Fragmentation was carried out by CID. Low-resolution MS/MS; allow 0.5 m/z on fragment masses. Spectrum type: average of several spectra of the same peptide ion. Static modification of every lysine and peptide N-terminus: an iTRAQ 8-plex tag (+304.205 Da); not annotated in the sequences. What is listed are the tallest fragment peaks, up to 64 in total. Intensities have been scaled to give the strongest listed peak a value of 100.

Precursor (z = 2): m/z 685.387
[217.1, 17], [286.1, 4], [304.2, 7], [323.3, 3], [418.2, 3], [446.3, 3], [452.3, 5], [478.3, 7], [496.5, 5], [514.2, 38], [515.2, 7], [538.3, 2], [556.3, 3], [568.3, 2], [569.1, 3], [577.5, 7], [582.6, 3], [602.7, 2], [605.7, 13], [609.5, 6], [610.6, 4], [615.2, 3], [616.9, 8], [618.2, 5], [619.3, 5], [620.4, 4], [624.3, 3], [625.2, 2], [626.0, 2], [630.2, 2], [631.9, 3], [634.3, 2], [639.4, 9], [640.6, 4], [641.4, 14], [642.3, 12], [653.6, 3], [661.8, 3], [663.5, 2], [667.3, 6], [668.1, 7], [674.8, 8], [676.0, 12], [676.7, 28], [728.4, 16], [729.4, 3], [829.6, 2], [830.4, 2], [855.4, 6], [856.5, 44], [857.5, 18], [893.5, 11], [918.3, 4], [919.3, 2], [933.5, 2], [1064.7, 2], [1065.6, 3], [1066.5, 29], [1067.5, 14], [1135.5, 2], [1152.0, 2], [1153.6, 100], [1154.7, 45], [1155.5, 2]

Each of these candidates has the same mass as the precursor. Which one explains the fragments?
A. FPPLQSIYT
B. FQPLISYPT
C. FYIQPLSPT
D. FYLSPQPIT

Option C. How many b and y ions match? 2 for A, 4 for B, 11 for C and 5 for D.

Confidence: 99%
What each peak is:
217.1: y(2) +PT
304.2: y(3) +S
514.2: y(5) +PL
642.3: y(6) +Q
452.3: b(1) +F
728.4: b(3) +YI
856.5: b(4) +Q
1066.5: b(6) +PL
1153.6: b(7) +S
286.1: y(3)-18
624.3: y(6)-18
515.2: y(5) isotope
729.4: b(3) isotope
857.5: b(4) isotope
1067.5: b(6) isotope
1154.7: b(7) isotope